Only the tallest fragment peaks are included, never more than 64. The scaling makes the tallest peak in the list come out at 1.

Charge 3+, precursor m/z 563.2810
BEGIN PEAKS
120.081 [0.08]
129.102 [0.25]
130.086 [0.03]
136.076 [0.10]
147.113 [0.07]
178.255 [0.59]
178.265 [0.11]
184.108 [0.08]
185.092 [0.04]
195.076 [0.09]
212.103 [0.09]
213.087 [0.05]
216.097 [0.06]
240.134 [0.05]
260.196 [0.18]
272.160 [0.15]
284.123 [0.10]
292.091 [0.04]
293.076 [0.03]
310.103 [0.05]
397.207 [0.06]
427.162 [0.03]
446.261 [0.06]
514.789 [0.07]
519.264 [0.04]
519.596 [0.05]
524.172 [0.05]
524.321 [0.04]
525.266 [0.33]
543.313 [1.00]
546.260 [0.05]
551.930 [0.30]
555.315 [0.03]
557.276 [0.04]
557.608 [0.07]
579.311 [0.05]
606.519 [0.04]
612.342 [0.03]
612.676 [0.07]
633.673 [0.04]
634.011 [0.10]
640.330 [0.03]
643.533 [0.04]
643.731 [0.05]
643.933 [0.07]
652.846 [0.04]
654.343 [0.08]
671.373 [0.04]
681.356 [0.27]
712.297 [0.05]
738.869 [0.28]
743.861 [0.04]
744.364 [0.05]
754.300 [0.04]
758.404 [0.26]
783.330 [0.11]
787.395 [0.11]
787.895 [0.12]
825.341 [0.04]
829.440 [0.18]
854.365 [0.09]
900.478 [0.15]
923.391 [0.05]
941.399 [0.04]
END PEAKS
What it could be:
  NPDGFEKAASQPGELK | 0.99
Modifications: none | Share of listed intensity explained: 65% | Cleavages seen: 14 of 15 | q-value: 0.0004 | Taxon: Homo sapiens | Neutral mass: 1686.821 Da
Ions assigned:
  120.081 imm. F
  129.102 y1-H2O
  130.086 y1-NH3
  147.113 y1
  184.108 a2
  185.092 int(PD-CO)
  195.076 b2-NH3
  212.103 b2
  213.087 int(PD)
  216.097 int(SQ)
  260.196 y2
  272.160 y5++
  284.123 int(PGE)
  310.103 b3-NH3
  397.207 int(PGEL)
  446.261 y4
  514.789 y10++
  525.266 y15+++
  543.313 y5
  557.276 prec-H2O+++
  557.608 prec-NH3+++
  579.311 y11++
  652.846 y12++
  654.343 y6-NH3
  671.373 y6
  681.356 y13++
  738.869 y14++
  758.404 y7
  787.395 y15++
  787.895 y15++ 13C
  829.440 y8
  900.478 y9

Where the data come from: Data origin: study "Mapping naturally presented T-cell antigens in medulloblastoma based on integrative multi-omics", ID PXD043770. The sample was sourced from Homo sapiens. Conditions of this sample: material: brain tumor tissue; clinical group: medulloblastoma; extract: HLA class II immunoprecipitation (Tü39 and L243). The samples were not digested with a protease. Instrument: Orbitrap Fusion Lumos (fragmentation by HCD).